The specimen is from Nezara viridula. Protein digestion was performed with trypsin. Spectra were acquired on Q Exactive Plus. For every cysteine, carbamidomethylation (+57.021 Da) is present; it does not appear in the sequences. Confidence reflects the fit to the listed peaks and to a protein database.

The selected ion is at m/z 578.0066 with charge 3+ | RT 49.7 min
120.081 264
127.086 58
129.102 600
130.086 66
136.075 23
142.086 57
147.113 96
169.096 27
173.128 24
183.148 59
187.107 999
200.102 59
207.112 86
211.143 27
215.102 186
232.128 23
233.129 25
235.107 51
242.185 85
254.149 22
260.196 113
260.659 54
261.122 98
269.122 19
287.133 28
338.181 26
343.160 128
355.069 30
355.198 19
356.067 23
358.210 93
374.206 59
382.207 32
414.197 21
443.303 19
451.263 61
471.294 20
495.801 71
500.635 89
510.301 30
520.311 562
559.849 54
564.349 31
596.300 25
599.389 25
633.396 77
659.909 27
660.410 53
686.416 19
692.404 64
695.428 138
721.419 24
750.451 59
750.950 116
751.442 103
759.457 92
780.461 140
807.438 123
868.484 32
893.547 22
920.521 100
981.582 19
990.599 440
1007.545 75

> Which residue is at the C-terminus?
It is lysine (K).

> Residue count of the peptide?
15 amino acid residues.

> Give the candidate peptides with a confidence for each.
1) DVQASLKPIFIPYLK (0.99)

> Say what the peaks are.
147.113 y1
260.196 y2
520.311 y4
260.659 y4 2+
633.396 y5
780.461 y6
893.547 y7
990.599 y8
495.801 y8 2+
559.849 y9 2+
659.909 y11 2+
695.428 y12 2+
759.457 y13 2+
215.102 b2
343.160 b3
414.197 b4
129.102 y1-H2O
130.086 y1-NH3
242.185 y2-H2O
686.416 y12-H2O 2+
750.451 y13-H2O 2+
750.950 y13-NH3 2+
596.300 b6-H2O
187.107 a2
183.148 int(PI-CO)
200.102 int(QA)
211.143 int(PI)
233.129 int(PY-CO)
261.122 int(PY)
269.122 int(QAS-H2O)
287.133 int(QAS)
358.210 int(PIF)
374.206 int(IPY)
471.294 int(PIFI)
120.081 immonium F
136.075 immonium Y

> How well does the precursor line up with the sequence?
Error +0.5 ppm vs. calculated m/z 578.0063.

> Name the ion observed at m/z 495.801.
The ion y8 2+ accounts for m/z 495.801: the last 8 residues (PIFIPYLK), charge 2+.

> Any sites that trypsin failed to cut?
Missed sites: 0.